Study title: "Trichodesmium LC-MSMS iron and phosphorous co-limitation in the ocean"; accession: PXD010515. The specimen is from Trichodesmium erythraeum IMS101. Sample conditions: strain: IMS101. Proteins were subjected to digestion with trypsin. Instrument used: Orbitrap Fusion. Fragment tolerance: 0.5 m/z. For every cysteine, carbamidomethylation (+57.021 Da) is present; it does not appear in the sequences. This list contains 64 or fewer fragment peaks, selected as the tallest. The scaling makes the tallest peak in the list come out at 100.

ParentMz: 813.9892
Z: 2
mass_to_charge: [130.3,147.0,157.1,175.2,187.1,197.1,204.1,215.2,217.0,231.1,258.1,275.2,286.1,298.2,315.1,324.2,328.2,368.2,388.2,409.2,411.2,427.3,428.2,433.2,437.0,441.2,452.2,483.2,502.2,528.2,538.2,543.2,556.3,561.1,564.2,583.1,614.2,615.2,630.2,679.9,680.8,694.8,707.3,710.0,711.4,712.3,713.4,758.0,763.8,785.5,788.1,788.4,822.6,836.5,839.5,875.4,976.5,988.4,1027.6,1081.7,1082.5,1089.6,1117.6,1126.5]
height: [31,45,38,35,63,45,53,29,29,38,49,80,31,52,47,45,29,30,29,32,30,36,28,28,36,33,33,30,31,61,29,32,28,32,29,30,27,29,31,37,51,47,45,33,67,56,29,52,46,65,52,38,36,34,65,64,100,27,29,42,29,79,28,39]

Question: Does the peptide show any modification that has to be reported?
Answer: No, none to report.

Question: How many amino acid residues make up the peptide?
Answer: The peptide is 15 residues long.

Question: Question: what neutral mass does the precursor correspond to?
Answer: It is 1625.964 Da, since (m/z − 1.00728) × 2 gives that value.

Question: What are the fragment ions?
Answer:
- y1 +K, 147.0
- y2 +G, 204.1
- y3 +A, 275.2
- y4 +I, 388.2
- y6 +LI, 614.2
- y7 +P, 711.4
- y8 +K, 839.5
- y10 +LE, 1081.7
- b2 +LT, 215.2
- b7, 788.4
- b10 +KPL, 1126.5
- b10++, 564.2
- y5-H2O, 483.2
- b2-H2O, 197.1
- b5-H2O, 528.2
- a2, 187.1
- y10 13C, 1082.5

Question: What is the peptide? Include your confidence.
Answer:
  LTTETLEKPLIIAGK: 0.99

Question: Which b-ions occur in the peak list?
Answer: b2, b7 and b10.

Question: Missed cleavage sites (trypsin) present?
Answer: Missed cleavages: none.